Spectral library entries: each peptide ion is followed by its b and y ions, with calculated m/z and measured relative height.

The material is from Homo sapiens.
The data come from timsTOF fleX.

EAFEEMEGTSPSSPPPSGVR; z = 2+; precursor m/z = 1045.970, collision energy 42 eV
866.324 16 b7
883.463 36 y9
923.345 58 b8
980.516 60 y10
1024.393 55 b9
1067.548 64 y11
1111.425 100 b10

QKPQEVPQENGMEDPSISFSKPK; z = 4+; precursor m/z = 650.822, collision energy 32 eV
611.315 38 b5
710.383 34 b6
893.509 44 y8
897.902 52 b16++
935.495 62 b8
945.949 77 y17++
990.562 100 y9

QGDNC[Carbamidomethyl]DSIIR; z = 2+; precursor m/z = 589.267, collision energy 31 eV
690.215 67 b6
763.377 41 y6
877.420 13 y7
992.447 49 y8
1049.468 100 y9

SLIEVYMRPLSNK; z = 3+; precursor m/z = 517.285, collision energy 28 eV
845.466 51 y7
1008.530 93 y8
1089.576 23 b9
1107.598 100 y9
1202.660 26 b10

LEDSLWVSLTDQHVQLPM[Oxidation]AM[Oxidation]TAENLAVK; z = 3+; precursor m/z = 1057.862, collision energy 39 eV
843.425 19 b7
930.457 17 b8
932.976 100 b16++
956.985 61 y17++
1144.589 38 b10

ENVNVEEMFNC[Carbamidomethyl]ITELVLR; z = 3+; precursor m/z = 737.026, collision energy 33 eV
843.530 17 y7
945.398 100 b8
1003.560 92 y8

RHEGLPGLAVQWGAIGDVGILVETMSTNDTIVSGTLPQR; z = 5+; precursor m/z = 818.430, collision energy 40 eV
593.315 5 b5
701.370 24 y13++
857.484 5 y8
860.474 24 b8
879.458 37 b17++
925.452 23 y17++
928.992 33 b18++
931.511 23 b9
957.503 100 b19++
970.568 38 y9
974.986 26 y18++
1014.045 53 b20++
1030.579 14 b10
1031.528 26 y19++
1070.587 39 b21++
1071.616 5 y10
1120.121 38 b22++
1158.638 25 b11
1184.642 22 b23++

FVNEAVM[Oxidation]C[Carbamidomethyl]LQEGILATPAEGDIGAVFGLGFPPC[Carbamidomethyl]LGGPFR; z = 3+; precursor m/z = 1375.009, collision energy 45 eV
1000.503 67 y9
1166.083 50 y23++
1374.699 100 y13

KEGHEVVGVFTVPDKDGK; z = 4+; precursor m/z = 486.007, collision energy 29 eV
659.336 69 y6
836.426 40 b8
859.452 69 y8
935.495 100 b9
1006.520 16 y9
1082.563 63 b10

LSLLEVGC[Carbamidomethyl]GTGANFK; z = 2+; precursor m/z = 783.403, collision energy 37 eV
637.330 39 y6
694.352 2 y7
854.383 11 y8
872.455 1 b8
911.404 44 y9
929.476 3 b9
1010.472 100 y10
1030.524 11 b10
1087.545 7 b11
1139.515 7 y11
1158.582 6 b12
1252.599 7 y12

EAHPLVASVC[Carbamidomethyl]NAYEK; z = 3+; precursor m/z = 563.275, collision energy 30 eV
771.356 59 b14++
805.420 14 b8
883.398 30 y7
904.489 87 b9
970.430 28 y8
1041.467 100 y9
1064.519 13 b10
1140.535 13 y10